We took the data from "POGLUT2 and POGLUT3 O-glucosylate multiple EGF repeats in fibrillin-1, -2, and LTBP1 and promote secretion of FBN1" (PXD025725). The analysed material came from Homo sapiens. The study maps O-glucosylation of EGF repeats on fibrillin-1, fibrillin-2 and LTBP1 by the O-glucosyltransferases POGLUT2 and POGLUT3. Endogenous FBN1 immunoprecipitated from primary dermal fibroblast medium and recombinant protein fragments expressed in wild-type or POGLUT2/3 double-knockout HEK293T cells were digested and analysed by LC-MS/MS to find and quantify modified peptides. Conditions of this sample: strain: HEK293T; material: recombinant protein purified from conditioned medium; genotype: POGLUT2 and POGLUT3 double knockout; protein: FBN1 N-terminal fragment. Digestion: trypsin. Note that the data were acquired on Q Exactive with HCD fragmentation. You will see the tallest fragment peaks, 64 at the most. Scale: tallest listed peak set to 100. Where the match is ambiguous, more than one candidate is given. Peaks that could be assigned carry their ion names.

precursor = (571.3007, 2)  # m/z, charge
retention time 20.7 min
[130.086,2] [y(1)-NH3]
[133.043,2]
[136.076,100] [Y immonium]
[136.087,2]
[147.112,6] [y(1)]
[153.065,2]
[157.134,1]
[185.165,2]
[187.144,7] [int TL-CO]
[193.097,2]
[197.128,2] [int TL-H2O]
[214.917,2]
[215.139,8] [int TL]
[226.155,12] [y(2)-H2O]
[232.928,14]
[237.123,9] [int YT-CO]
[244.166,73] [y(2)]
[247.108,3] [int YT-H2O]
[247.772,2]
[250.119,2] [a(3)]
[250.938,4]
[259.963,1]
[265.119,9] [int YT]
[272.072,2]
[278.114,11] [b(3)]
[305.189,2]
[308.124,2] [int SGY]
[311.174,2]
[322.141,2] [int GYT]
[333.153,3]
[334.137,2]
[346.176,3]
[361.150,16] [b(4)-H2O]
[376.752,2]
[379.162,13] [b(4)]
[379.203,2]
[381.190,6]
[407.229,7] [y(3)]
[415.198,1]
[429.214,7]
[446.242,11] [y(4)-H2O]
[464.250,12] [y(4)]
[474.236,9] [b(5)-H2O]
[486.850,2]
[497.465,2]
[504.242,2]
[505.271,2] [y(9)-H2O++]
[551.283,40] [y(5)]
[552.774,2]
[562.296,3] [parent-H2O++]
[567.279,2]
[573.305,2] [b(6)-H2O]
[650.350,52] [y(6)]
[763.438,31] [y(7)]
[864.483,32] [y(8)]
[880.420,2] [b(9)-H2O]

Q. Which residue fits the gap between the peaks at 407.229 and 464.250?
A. With a residue mass of 57.021, glycine (G) matches the gap of 57.021.

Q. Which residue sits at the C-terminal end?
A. The residue is lysine (K).

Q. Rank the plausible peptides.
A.
* GGYTLVSGYPK (prob. 0.99)

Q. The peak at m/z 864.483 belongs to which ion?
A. For m/z 864.483, the assignment is y(8): the last 8 residues (TLVSGYPK), charge 1+.

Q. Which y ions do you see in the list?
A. y1, y2, y3, y4, y5, y6, y7 and y8.

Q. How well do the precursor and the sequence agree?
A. The calculated m/z equals 571.2980; accordingly, the error equals +4.7 ppm.

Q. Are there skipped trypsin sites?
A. Missed cleavages: none.